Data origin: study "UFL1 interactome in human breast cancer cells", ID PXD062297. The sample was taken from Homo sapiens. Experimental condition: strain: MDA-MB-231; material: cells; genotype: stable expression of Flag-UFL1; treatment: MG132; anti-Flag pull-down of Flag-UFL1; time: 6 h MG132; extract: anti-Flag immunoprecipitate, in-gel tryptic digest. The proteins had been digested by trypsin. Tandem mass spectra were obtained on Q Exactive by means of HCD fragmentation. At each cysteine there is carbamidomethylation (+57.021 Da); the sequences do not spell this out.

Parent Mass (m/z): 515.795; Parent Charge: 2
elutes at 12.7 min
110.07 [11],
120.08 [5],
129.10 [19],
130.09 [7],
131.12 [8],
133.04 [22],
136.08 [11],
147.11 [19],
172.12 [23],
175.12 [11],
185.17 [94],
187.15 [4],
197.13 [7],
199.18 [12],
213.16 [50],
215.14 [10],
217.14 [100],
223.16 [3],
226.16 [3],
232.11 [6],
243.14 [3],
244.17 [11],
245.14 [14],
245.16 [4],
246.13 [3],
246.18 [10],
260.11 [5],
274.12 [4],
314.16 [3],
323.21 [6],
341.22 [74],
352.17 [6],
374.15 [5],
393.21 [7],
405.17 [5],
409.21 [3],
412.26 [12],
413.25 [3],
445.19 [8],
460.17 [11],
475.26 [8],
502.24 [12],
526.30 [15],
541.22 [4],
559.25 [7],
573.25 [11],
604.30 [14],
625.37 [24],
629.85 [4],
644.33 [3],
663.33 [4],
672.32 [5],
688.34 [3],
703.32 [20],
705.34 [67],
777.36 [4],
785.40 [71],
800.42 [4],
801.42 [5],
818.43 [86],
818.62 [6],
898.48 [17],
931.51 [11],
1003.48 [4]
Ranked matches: {"VLITENDVK": "99%"}
Modifications: none
Formula: C45H79N11O16
Calculated mass: 1029.5706 Da
Share of listed intensity explained: 48%
Backbone bonds with an ion: 7 of 8
Assignments: y1 = 147.11, y2 = 246.18, y4 = 475.26, y5 = 604.30, y6 = 705.34, y7 = 818.43, y8 = 931.51, b2 = 213.16, b7 = 785.40, y1-H2O = 129.10, y1-NH3 = 130.09, y7-H2O = 800.42, a2 = 185.17, int(IT-CO) = 187.15, int(IT-H2O) = 197.13, int(IT) = 215.14, int(TEND) = 460.17